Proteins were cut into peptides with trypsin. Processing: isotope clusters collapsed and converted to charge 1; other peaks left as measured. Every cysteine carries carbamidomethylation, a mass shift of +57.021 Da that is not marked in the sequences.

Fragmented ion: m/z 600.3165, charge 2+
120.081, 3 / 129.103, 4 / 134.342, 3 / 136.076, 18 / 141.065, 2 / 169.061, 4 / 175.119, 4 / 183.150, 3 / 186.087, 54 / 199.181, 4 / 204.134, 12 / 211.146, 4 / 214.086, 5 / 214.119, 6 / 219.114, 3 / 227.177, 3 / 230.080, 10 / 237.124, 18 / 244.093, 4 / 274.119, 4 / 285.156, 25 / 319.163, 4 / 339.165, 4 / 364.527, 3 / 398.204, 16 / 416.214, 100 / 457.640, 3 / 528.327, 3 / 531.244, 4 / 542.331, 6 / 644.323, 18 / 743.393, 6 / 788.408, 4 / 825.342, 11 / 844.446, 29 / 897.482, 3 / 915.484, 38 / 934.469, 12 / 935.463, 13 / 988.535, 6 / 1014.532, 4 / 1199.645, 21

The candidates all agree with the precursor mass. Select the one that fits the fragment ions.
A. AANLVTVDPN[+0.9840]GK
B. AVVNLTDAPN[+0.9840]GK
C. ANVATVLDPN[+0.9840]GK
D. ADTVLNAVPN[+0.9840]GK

C.

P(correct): 99%
What each peak is: 416.214: y4, 186.087: b2, 915.484: y9, 844.446: y8, 285.156: b3, 644.323: y6, 398.204: y4-H2O, 204.134: y2, 743.393: y7, 214.119: internal-NV, 319.163: y3, 169.061: b2-NH3, 531.244: y5, 129.103: y1-H2O, 339.165: b4-NH3, 1014.532: y10, 897.482: y9-H2O